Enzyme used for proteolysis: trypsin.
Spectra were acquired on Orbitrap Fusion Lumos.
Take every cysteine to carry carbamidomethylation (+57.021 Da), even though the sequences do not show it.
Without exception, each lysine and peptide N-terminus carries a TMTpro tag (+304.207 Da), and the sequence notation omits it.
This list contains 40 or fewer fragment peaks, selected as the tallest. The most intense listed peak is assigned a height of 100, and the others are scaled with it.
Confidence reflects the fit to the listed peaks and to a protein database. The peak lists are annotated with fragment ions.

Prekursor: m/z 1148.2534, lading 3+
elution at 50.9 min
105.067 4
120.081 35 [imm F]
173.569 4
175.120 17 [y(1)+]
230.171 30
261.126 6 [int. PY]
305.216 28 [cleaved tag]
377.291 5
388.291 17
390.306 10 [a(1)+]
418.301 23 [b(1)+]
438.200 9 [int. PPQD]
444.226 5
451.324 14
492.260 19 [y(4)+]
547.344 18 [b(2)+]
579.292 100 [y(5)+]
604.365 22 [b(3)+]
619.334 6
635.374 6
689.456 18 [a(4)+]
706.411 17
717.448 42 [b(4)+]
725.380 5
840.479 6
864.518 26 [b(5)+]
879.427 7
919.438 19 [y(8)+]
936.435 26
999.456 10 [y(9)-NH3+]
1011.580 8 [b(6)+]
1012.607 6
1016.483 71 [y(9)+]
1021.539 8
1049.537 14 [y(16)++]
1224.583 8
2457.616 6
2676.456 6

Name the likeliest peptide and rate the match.
#1 LEGIFFSCSTEFNTGKPPQDSPYGR: 99%